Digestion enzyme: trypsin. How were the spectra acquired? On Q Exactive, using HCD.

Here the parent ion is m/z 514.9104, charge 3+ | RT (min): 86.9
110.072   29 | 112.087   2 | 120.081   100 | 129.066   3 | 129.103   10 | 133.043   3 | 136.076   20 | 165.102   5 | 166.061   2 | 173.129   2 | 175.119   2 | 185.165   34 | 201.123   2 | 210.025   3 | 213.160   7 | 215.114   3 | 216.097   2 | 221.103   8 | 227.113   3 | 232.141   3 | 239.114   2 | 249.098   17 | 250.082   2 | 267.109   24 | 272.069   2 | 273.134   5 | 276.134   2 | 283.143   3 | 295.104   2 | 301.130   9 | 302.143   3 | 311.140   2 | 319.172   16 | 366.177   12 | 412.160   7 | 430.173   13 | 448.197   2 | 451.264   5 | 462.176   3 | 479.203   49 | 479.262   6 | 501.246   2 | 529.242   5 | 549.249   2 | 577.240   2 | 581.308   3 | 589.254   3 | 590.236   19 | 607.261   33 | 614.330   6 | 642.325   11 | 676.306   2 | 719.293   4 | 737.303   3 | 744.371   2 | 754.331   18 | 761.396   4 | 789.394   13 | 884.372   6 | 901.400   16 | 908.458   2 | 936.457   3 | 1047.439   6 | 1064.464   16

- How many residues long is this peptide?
  12 residues.

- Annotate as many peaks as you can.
  232.141 is y2; 319.172 is y3; 479.203 is y4; 607.261 is y5; 754.331 is y6; 901.400 is y7; 1064.464 is y8; 213.160 is b2; 479.262 is b4; 642.325 is b5; 789.394 is b6; 936.457 is b7; 215.114 is y2-NH3; 302.143 is y3-NH3; 462.176 is y4-NH3; 589.254 is y5-H2O; 590.236 is y5-NH3; 737.303 is y6-NH3; 884.372 is y7-NH3; 1047.439 is y8-NH3; 185.165 is a2; 451.264 is a4; 614.330 is a5; 761.396 is a6; 239.114 is internal EH-CO; 249.098 is internal EH-H2O; 267.109 is internal EH; 273.134 is internal HY-CO; 276.134 is internal FQ; 283.143 is internal YF-CO; 301.130 is internal HY; 311.140 is internal YF; 366.177 is internal VEH; 412.160 is internal EHY-H2O; 430.173 is internal EHY; 448.197 is internal HYF; 529.242 is internal VEHY; 577.240 is internal EHYF; 110.072 is H immonium; 112.087 is R-NH3 immonium; 120.081 is F immonium; 133.043 is C(cam) immonium; 136.076 is Y immonium

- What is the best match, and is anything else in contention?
  LVEHYFFQC[+57.0215]SRG 99%

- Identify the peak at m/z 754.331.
  It is y6 at m/z 754.331: the last 6 residues (FQCSRG), charge 1+.

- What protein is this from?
  Superoxide dismutase, putative (LtaPh_3027600, A0A640KMR3, Leishmania tarentolae), residues 257 to 268.